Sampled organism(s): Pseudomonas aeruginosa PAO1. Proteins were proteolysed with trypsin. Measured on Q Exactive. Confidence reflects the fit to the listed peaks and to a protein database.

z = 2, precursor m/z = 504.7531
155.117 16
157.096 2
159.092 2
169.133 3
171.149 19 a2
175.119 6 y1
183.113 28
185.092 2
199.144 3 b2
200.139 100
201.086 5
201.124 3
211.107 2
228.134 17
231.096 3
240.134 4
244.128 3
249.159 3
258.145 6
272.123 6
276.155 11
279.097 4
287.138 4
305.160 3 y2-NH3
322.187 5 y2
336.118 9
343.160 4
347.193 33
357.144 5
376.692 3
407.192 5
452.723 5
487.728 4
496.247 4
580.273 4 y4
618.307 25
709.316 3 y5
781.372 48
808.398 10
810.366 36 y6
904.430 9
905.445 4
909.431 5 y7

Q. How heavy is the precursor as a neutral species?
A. It is 1007.492 Da, since (m/z − 1.00728) × 2 gives that value.

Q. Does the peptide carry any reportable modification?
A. None to report.

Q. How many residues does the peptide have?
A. 8 residues long.

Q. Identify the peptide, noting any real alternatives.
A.
  VVTEEEFR | 0.95